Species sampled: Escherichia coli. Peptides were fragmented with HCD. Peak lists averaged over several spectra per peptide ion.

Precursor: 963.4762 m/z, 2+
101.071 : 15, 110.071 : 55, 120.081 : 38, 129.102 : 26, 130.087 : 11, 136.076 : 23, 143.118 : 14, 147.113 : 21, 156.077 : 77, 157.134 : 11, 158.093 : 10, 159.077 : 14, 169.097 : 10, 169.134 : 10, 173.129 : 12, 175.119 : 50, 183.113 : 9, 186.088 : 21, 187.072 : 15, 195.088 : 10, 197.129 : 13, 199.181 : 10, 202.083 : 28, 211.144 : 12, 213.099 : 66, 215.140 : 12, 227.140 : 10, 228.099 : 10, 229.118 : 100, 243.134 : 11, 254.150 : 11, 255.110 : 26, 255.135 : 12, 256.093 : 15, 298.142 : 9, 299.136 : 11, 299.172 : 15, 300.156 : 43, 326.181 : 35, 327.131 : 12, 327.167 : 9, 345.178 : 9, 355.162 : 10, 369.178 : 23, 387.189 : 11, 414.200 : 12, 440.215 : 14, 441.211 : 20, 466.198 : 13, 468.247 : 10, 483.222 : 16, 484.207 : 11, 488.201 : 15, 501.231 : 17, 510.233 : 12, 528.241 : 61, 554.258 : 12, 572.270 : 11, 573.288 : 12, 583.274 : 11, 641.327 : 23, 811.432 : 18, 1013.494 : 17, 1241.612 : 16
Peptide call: DLANSAIDLSDGLISDLGH, 0.99
PTMs: none | Monoisotopic mass: 1924.9378 Da | Explained intensity: 56% | Backbone bonds with an ion: 14 of 18 | Protein match: Thiamine-monophosphate kinase (thiL, P0AGG0) | Residues: 205-223 | Organism: Escherichia coli
Peak annotations:
101.071 : 15 unknown, 110.071 : 55 imm(H), 120.081 : 38 unknown, 129.102 : 26 unknown, 130.087 : 11 unknown, 136.076 : 23 unknown, 143.118 : 14 unknown, 147.113 : 21 unknown, 156.077 : 77 y1+, 157.134 : 11 unknown, 158.093 : 10 AN-CO internal, 159.077 : 14 SA internal, 169.097 : 10 unknown, 169.134 : 10 unknown, 173.129 : 12 unknown, 175.119 : 50 unknown, 183.113 : 9 unknown, 186.088 : 21 AN internal, 187.072 : 15 unknown, 195.088 : 10 y2-H2O+, 197.129 : 13 unknown, 199.181 : 10 unknown, 202.083 : 28 NS internal, 211.144 : 12 unknown, 213.099 : 66 y2+, 215.140 : 12 unknown, 227.140 : 10 unknown, 228.099 : 10 unknown, 229.118 : 100 b2+, 243.134 : 11 unknown, 254.150 : 11 unknown, 255.110 : 26 unknown, 255.135 : 12 unknown, 256.093 : 15 unknown, 298.142 : 9 unknown, 299.136 : 11 unknown, 299.172 : 15 LAN internal, 300.156 : 43 b3+, 326.181 : 35 y3+, 327.131 : 12 unknown, 327.167 : 9 unknown, 345.178 : 9 unknown, 355.162 : 10 unknown, 369.178 : 23 unknown, 387.189 : 11 SAID internal, 414.200 : 12 b4+, 440.215 : 14 unknown, 441.211 : 20 y4+, 466.198 : 13 unknown, 468.247 : 10 unknown, 483.222 : 16 b5-H2O+, 484.207 : 11 b5-NH3+, 488.201 : 15 unknown, 501.231 : 17 b5+, 510.233 : 12 y5-H2O+, 528.241 : 61 y5+, 554.258 : 12 b6-H2O+, 572.270 : 11 b6+, 573.288 : 12 unknown, 583.274 : 11 unknown, 641.327 : 23 y6+, 811.432 : 18 y8+, 1013.494 : 17 y10+, 1241.612 : 16 y12+